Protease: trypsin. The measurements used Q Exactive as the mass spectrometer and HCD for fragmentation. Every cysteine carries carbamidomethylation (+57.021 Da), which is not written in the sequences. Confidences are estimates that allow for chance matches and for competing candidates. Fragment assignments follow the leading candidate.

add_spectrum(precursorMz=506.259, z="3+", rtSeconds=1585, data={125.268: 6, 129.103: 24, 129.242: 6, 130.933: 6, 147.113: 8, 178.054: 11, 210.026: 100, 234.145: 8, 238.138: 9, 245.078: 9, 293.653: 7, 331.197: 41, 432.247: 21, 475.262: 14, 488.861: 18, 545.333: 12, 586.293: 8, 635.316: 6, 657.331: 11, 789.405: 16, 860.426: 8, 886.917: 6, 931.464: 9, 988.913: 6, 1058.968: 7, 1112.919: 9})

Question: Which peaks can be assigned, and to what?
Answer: y(1) = 147.113, y(2) = 234.145, y(3) = 331.197, y(4) = 432.247, y(5) = 545.333, y(7) = 789.405, y(8) = 860.426, y(9) = 931.464, b(6) = 586.293, b(6) 2+ = 293.653, b(7) = 657.331, y(1)-H2O = 129.103

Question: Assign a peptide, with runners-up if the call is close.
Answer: SKGNAQAADEITPSK, secure

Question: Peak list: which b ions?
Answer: b6 and b7.

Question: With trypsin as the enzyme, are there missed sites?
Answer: The sequence shows 1: after K2.

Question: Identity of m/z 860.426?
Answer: Ion: y(8). m/z: 860.426. Corresponds to the last 8 residues (ADEITPSK), charge 1+.